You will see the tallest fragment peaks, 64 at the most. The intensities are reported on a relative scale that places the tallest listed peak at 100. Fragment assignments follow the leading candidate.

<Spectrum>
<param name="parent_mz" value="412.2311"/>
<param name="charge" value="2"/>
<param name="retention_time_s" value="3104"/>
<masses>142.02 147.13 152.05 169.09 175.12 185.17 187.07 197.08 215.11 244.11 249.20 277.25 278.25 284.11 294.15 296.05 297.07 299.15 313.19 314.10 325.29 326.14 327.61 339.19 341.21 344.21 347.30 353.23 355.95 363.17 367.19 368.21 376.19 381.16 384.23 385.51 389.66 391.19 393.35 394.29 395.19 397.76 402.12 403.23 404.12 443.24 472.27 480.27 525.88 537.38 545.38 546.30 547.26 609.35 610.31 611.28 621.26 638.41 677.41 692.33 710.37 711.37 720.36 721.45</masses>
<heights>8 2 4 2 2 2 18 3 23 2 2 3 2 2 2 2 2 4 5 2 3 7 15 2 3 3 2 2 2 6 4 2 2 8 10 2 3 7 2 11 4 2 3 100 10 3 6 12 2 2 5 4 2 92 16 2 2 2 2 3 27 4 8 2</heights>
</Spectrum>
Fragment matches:
y2	294.15
y3	381.16
y4	480.27
y5	609.35
y6	710.37
b2	215.11
b3	344.21
b4	443.24
y3-H2O	363.17
y6-H2O	692.33
b2-H2O	197.08
b3-H2O	326.14
a2	187.07
precursor-H2O^2	403.23
y5 13C	610.31
y6 13C	711.37
Proposed sequence: LTEVSFK, 99%
Mods: none; Theoretical neutral mass: 822.4487 Da; Precursor mass error: -1.3 ppm; Explained intensity: 66%; Bonds covered: 5 of 6; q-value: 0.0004; Protein's organism: Myxococcus xanthus; Neutral mass: 822.448 Da

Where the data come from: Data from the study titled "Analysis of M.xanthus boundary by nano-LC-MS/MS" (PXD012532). The sample analysed here came from Myxococcus xanthus DK 1622. Sample details: strain: DK1622; material: colony cells from interaction zone; medium: CTT agar (1.5%); pairing: wild type with wild type (non-boundary); genotype: wild type. The digesting enzyme was trypsin. Fragment spectra were generated by CID and measured on LTQ Orbitrap Velos. Expect fragment mass errors of up to 0.5 m/z.